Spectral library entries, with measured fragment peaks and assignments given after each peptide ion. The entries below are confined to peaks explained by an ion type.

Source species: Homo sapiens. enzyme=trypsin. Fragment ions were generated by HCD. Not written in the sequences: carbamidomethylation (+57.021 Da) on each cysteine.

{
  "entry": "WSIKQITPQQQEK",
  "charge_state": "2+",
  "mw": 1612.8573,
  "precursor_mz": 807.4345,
  "mzs": [101.071,129.102,147.113,159.091,173.128,201.123,214.155,226.118,242.150,242.186,256.108,258.145,274.118,276.155,354.177,369.190,386.208,387.195,404.217,515.303,611.282,614.337,625.352,626.341,643.361,670.881,714.390,756.437,757.377,798.424,798.927,799.428,857.491,858.423,971.517,1082.552,1099.575,1210.662,1227.658],
  "intensities": [68,709,75,147,304,53,69,63,161,232,211,51,275,81,75,317,74,52,176,78,86,306,81,64,287,79,88,241,1000,81,317,443,300,740,491,371,493,49,298],
  "ann": ["Imm-Q","y1-H2O","y1","Imm-W","internal SI-CO","internal SI","internal QI-CO","internal PQ","internal QI","internal IK","b2-H2O","y2-H2O","b2","y2","internal PQQ","b3-H2O","y3-H2O","y3-NH3","y3","b4","internal PQQQE","y10++","b5-H2O","b5-NH3","b5","y11++","y12++","b6","y6","precursor-H2O++","precursor-NH3++","precursor-NH3++ isotope","b7","y7","y8","y9-NH3","y9","b10","y10"]
}
Chance of being right: 0.99

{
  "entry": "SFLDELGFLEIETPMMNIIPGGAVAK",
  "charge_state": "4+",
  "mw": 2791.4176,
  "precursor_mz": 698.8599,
  "mzs": [120.081,129.102,130.086,147.112,155.081,177.102,200.139,201.105,205.097,207.112,212.102,213.086,215.138,218.149,225.123,228.134,229.099,231.096,233.164,235.107,243.133,245.076,246.090,261.160,283.139,300.179,317.217,318.181,330.183,348.191,356.721,358.160,359.172,360.139,376.186,377.128,382.207,445.207,445.276,447.224,453.245,463.218,474.182,502.297,574.248,587.266,592.258,599.349,649.848,687.340,705.347,712.433,744.355,762.368,825.516,891.422,909.433,939.560,1004.507,1022.517,1070.601,1151.563],
  "intensities": [115,30,18,27,28,11,35,56,12,236,86,15,36,35,18,25,71,13,15,89,72,25,35,14,242,181,41,19,13,16,11,34,23,27,14,12,177,15,31,16,126,18,101,92,24,66,17,1000,18,17,14,132,28,22,21,25,34,29,12,13,24,19],
  "ann": ["Imm-F","y1-H2O","y1-NH3","y1","internal PG","internal GF-CO","y2-H2O","internal PM-CO","internal GF","a2","internal PGG","internal ET-H2O","internal EL-CO","y2","internal EL-H2O","internal NI","internal PM","internal ET","internal FL-CO","b2","internal EL","internal DE","internal MN","internal FL","internal PGGA","y7++","y3","internal LGF","b3-H2O","b3","y8++","internal LDE","internal MNI","internal PMM","internal FLD","internal MMN","internal PGGAV","b4-H2O","y5","internal ELGF","internal PGGAVA","b4","internal PMMN","y6","b5-H2O","internal PMMNI","b5","y7","y13++","b6-H2O","b6","y8","b7-H2O","b7","y9","b8-H2O","b8","y10","b9-H2O","b9","y11","b10"]
}
Chance of being right: 0.99